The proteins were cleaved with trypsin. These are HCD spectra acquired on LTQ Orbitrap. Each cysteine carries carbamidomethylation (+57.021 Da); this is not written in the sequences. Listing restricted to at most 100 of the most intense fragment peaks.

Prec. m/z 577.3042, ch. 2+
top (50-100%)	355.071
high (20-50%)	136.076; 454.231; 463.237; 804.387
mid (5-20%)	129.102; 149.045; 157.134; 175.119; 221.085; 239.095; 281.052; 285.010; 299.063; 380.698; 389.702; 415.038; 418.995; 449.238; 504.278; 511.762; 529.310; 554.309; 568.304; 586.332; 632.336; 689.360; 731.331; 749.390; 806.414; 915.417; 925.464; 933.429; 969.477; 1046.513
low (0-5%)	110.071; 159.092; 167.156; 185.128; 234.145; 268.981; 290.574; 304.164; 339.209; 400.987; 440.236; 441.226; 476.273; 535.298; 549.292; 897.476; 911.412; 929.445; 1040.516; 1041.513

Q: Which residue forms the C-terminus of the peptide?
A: R, that is, arginine.

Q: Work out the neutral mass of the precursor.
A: The calculation (m/z − 1.00728) × 2 returns 1152.594 Da.

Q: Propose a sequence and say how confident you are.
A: LAYGYGPGSLR 0.99

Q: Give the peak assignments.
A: 136.076 imm. Y | 157.134 a2 | 175.119 y1 | 185.128 b2 | 529.310 y5 | 568.304 p-H2O++ | 586.332 y6 | 749.390 y7 | 806.414 y8 | 969.477 y9 | 1040.516 y10 | 1041.513 y10 isotope

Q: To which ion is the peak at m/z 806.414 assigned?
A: m/z 806.414, ion y8, the last 8 residues (GYGPGSLR), charge 1+.